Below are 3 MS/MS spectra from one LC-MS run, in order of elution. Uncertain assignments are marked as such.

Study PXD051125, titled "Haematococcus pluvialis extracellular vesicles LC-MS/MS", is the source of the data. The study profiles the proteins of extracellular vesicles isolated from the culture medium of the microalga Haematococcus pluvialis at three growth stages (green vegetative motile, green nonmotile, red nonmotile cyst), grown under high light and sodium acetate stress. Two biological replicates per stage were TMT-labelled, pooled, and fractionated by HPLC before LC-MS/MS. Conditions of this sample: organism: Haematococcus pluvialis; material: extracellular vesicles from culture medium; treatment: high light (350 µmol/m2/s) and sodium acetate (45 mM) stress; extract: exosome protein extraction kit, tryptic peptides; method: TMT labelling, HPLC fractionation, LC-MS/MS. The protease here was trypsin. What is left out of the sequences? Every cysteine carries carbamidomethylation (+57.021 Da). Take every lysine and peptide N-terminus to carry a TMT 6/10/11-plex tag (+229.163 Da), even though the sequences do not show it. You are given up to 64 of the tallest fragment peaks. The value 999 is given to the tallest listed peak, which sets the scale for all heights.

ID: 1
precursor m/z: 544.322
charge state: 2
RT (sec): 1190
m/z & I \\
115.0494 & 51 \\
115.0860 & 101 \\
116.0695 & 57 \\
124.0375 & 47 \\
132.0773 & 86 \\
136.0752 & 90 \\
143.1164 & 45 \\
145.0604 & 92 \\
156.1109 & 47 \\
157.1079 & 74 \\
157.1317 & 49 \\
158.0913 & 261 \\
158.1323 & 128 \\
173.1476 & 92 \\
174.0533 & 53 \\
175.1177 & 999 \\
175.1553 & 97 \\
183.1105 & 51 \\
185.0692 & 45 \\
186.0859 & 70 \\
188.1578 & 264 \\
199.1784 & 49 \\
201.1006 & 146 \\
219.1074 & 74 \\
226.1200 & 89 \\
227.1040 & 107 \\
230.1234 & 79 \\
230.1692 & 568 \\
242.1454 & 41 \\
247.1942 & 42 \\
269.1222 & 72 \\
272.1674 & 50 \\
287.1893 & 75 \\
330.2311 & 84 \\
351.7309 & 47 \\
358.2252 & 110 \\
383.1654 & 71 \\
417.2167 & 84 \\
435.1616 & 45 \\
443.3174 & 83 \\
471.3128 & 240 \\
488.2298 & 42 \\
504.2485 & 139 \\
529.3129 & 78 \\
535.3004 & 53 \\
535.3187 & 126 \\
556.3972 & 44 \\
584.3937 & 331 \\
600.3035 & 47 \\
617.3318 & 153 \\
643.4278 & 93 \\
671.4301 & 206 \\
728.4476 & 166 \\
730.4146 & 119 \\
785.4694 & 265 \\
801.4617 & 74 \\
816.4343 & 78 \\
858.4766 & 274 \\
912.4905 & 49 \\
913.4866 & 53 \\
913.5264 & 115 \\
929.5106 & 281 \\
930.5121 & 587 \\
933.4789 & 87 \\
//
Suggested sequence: GALLSGGQR
Estimated confidence: very high, 98%
Backbone bonds with an ion: 8 of 8 | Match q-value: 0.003
Peak assignments: 115.0494 int(GG), 145.0604 int(SG), 157.1079 y1-H2O, 158.0913 y1-NH3, 175.1177 y1, 186.0859 int(GQ), 230.1692 tag ion, 287.1893 b1, 330.2311 a2, 358.2252 b2, 417.2167 y4, 443.3174 a3, 471.3128 b3, 504.2485 y5, 535.3187 precursor-H2O²⁺, 556.3972 a4, 584.3937 b4, 600.3035 y6-NH3, 617.3318 y6, 643.4278 a5, 671.4301 b5, 728.4476 b6, 730.4146 y7, 785.4694 b7, 801.4617 y8, 913.5264 b8

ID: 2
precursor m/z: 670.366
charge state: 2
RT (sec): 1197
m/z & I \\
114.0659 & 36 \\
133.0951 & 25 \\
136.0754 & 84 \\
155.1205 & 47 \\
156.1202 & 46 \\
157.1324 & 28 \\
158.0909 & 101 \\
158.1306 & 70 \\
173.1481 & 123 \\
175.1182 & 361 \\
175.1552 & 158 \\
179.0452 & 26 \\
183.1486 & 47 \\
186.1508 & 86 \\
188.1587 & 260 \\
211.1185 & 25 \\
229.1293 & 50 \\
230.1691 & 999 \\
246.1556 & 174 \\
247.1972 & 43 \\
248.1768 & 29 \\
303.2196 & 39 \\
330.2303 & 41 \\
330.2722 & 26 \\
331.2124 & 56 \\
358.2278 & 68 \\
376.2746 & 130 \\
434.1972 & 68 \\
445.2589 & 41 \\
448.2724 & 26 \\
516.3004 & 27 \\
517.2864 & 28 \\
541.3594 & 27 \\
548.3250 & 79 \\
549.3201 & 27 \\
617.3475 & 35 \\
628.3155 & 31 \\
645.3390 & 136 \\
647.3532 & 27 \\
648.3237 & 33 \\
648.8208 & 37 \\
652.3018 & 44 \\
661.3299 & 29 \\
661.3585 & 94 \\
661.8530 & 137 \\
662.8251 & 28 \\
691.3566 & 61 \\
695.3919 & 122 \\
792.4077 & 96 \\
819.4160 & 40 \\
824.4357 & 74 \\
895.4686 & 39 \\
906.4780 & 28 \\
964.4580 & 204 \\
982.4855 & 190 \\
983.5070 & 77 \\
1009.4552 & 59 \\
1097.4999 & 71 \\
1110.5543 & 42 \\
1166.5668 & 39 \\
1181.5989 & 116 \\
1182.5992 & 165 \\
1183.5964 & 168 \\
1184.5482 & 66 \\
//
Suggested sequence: QSAEFGDK
Estimated confidence: high, 85%
Runners-up: none of these - very low, 15%
Backbone bonds with an ion: 6 of 7 | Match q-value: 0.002 | Protein: Ubiquitin fusion degradation 1 (HaLaN_08500, A0A699Z0H9) | Residues: 29-36
Peak assignments: 230.1691 tag ion, 330.2303 a1, 358.2278 b1, 376.2746 y1, 445.2589 b2, 516.3004 b3, 548.3250 y3, 617.3475 a4, 628.3155 b4-NH3, 645.3390 b4, 661.3585 precursor-H2O²⁺, 661.8530 precursor-NH3²⁺, 695.3919 y4, 792.4077 b5, 824.4357 y5, 895.4686 y6, 964.4580 b7

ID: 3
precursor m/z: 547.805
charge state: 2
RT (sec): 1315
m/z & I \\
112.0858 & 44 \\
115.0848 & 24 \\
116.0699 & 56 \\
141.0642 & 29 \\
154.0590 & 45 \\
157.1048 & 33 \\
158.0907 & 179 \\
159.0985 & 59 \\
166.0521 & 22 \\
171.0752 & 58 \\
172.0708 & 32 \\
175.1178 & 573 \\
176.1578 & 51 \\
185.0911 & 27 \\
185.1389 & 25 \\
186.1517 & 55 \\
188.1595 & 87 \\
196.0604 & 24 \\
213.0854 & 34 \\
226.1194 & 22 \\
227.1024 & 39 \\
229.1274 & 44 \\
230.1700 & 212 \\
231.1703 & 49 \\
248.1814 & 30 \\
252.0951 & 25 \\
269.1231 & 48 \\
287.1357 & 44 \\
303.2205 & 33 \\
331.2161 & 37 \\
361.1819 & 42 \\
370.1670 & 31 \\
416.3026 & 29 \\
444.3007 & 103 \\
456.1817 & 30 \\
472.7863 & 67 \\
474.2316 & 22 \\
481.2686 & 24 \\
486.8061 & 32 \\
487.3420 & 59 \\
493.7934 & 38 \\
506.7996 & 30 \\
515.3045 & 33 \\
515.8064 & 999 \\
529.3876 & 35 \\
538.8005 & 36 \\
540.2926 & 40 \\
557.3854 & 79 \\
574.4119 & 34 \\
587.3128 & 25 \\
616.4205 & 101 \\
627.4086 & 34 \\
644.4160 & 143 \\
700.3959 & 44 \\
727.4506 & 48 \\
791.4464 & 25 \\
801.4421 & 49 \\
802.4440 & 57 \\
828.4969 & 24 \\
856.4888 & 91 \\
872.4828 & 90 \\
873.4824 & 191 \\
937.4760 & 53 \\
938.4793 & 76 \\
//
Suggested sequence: TLLSM[+15.9949]ER
Estimated confidence: moderate, 80%
Runners-up: none of these - very low, 20%
Peak assignments: 112.0858 R-NH3 immonium, 158.0907 y1-NH3, 175.1178 y1, 230.1700 tag ion, 287.1357 y2-NH3, 303.2205 a1, 331.2161 b1, 416.3026 a2, 444.3007 b2, 474.2316 y4-CH4SO, 515.8064 precursor-CH4SO²⁺, 529.3876 a3, 538.8005 precursor-H2O²⁺, 557.3854 b3, 587.3128 y5-CH4SO, 616.4205 a4, 644.4160 b4, 700.3959 y6-CH4SO, 727.4506 b5-CH4SO, 791.4464 b5, 856.4888 b6-CH4SO